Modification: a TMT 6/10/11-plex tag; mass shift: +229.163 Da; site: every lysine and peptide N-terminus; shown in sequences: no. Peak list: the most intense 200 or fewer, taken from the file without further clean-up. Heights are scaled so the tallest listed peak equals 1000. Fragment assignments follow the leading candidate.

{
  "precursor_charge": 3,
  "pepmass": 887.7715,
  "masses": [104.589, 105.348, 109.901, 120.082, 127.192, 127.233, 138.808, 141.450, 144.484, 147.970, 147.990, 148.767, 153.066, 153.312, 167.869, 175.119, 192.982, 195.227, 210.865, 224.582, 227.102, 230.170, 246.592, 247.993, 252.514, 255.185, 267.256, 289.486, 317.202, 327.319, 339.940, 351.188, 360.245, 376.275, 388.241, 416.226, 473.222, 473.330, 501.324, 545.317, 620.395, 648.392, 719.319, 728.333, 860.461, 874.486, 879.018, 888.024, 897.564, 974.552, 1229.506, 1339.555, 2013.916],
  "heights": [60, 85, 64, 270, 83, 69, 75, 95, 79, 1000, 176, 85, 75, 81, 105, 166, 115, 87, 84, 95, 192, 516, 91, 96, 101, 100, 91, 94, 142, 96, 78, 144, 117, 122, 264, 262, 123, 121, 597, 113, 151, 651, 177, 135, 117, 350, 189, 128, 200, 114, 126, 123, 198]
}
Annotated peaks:
120.08,imm F
175.12,y(1)
227.10,int. PE
230.17,intact tag
317.20,b(1)
351.19,y(6)++
360.25,a(2)
388.24,b(2)
416.23,y(4)
473.22,y(8)++
473.33,a(3)
501.32,b(3)
620.40,a(4)
648.39,b(4)
719.32,y(13)-NH3++
874.49,b(6)
2013.92,y(18)
Call: SALFPEVFSPPAEDEDREPGSR (high, 90%)
Formula: C114[13C]4H178N29[15N]O40 | Calculated mass: 2660.2921 Da | Error: +0.2 ppm | Cleavages seen: 9 of 21 | Measured neutral mass: 2660.293 Da | Residues the ladder does not order: P5-E6, V7-D14, E15-D16, R17-E18, P19-S21

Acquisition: The specimen is from Canis lupus familiaris. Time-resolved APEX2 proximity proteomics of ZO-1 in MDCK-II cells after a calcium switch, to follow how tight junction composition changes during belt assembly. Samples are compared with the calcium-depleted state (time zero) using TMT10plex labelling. Sample details: strain: MDCK-II. Digestion: trypsin. These spectra were measured on Orbitrap Fusion Lumos.